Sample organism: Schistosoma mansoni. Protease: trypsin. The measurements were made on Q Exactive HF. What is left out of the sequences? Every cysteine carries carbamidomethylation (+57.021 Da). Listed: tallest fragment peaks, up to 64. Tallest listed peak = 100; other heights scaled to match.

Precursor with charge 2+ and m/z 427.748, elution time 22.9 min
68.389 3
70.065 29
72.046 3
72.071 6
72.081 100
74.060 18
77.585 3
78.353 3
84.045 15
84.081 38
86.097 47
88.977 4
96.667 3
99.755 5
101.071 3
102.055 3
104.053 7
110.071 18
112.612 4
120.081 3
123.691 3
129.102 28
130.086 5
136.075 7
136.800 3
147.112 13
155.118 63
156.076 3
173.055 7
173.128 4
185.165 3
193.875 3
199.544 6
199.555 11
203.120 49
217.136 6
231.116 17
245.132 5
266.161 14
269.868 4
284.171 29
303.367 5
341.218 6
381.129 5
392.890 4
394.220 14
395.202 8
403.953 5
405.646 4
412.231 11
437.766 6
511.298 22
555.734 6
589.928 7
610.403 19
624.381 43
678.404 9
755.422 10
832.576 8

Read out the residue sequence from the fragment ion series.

The neutral mass is 853.481 Da for the 2+ precursor at m/z 427.748.

y series from the C-terminal end, starting value H2O + H+ (19.018):
y1 147.112: +128.094 = K
y2 284.171: +137.059 = H
y3 412.231: +128.060 = Q
y4 511.298: +99.067 = V
y5 624.381: +113.083 = L/I
y6 755.422: +131.041 = M
MH+ exceeds the last y ion by 99.07, corresponding to V

VMLVQHK, calculated mass 853.484 Da, is the peptide that was matched. Telling L from I takes more than these masses.

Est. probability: 0.99
Peak identities: 72.08 is imm(V); 84.05 is imm(Q-17); 84.08 is imm(K-17); 86.10 is imm(L/I); 101.07 is imm(Q); 104.05 is imm(M); 110.07 is imm(H); 129.10 is y1-18; 130.09 is y1-17; 147.11 is y1; 203.12 is a2; 217.14 is int(ML-28); 231.12 is b2; 245.13 is int(ML); 266.16 is y2-18; 284.17 is y2; 341.22 is int(LVQ); 394.22 is y3-18; 395.20 is y3-17; 412.23 is y3; 511.30 is y4; 624.38 is y5; 755.42 is y6